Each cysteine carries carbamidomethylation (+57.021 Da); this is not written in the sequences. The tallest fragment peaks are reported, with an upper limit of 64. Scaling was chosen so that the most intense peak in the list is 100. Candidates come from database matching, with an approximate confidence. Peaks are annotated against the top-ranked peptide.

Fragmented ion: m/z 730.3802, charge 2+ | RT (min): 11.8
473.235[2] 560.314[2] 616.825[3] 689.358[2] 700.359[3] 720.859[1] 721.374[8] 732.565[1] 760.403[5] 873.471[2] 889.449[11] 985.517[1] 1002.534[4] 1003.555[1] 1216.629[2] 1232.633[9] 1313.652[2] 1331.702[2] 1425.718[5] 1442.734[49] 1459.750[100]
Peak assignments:
mz,ion
616.83,y10++
689.36,y5+
700.36,b6+
721.37,parent-H2O++
760.40,y6+
889.45,y7+
985.52,y8-NH3+
1002.53,y8+
1232.63,y10+
1313.65,b11+
1331.70,y11+
1459.75,parent+
Best hit: QVTELEAEREQK, 0.99
Formula: C60H102N18O24 | Monoisotopic mass: 1458.7314 Da | Precursor error: +9.9 ppm | Bond coverage: 7 of 11 | Source protein: TNFAIP3-interacting protein 1 (Tnip1, Q9WUU8) | Observed mass: 1458.746 Da | Order not fixed by the main ion series: T3-E4, E8-Q11

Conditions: The sample derives from Mus musculus. Enzymatic digestion was performed using trypsin. The instrument used was timsTOF Pro.